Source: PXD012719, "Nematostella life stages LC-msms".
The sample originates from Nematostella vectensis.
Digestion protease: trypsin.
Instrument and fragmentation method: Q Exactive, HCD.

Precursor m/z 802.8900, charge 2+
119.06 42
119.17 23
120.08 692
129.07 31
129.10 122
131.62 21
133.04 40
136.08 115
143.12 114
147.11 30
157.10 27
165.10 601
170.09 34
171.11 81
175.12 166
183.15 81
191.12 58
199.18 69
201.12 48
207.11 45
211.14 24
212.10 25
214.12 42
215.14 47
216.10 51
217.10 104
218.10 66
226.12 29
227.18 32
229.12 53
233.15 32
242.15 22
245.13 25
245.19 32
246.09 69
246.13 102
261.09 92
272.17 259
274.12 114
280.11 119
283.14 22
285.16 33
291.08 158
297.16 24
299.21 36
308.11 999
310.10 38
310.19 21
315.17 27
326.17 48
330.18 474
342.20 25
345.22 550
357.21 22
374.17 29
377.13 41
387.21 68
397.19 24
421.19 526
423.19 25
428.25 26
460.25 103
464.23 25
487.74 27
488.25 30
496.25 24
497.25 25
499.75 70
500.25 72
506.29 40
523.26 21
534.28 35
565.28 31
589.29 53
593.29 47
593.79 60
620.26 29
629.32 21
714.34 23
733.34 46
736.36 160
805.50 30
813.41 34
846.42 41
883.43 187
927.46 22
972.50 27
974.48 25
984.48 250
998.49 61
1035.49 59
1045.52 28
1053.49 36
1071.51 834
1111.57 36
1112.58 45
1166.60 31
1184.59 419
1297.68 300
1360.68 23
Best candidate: FC[+57.0215]LISTFFEDGIR (confident)
Modifications: carbamidomethylation on C2; Chemical formula: C74H109N17O21S; Calculated monoisotopic mass: 1603.7705 Da; Error: -3.1 ppm; Backbone bonds with an ion: 10 of 12; Source protein: Surfeit locus protein 4 homolog (NEMVEDRAFT_v1g241141, A7RWB5); Organism: Nematostella vectensis; Measured neutral mass: 1603.765 Da; Order not shown by the fragments: F1-C2, G11-I12
Marked peaks: 175.12 = y1 | 345.22 = y3 | 460.25 = y4 | 589.29 = y5 | 736.36 = y6 | 883.43 = y7 | 984.48 = y8 | 1071.51 = y9 | 1184.59 = y10 | 1297.68 = y11 | 308.11 = b2 | 421.19 = b3 | 534.28 = b4 | 1053.49 = y9-H2O | 998.49 = b8-H2O | 280.11 = a2 | 143.12 = internal GI-CO | 171.11 = internal GI | 199.18 = internal LI-CO | 201.12 = internal IS | 227.18 = internal LI | 246.13 = internal C[+57.0215]L-CO | 274.12 = internal C[+57.0215]L | 387.21 = internal C[+57.0215]LI | 120.08 = immonium F | 133.04 = immonium C(cam)